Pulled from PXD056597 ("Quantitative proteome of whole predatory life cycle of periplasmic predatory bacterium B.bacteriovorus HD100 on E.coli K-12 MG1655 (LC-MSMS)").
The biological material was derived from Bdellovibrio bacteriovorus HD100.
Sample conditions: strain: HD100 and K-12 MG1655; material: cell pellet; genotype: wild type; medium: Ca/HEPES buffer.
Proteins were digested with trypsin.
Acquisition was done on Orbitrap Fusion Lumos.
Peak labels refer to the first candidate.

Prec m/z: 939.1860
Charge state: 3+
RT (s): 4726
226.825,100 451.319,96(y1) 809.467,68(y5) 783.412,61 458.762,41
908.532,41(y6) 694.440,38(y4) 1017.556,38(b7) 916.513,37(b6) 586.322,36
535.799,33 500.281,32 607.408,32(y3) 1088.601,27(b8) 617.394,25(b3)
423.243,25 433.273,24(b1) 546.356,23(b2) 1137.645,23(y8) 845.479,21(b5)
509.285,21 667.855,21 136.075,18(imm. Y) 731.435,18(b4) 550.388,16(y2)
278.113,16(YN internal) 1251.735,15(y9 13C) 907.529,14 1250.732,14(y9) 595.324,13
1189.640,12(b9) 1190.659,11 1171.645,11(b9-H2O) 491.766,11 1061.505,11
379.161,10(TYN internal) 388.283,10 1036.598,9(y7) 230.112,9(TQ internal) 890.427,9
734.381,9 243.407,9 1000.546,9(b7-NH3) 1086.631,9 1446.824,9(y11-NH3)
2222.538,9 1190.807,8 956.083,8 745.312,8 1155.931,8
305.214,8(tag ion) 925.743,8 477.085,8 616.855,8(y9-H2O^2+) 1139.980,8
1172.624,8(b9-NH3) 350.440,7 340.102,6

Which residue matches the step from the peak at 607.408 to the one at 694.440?
A difference of 87.032 is observed; it matches serine (S), residue mass 87.032.

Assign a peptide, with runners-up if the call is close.
(+304.21)-QIANNATATYNVLTQVDSGVK(+304.21) (high)

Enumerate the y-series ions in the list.
y1, y2, y3, y4, y5, y6, y7, y8 and y9.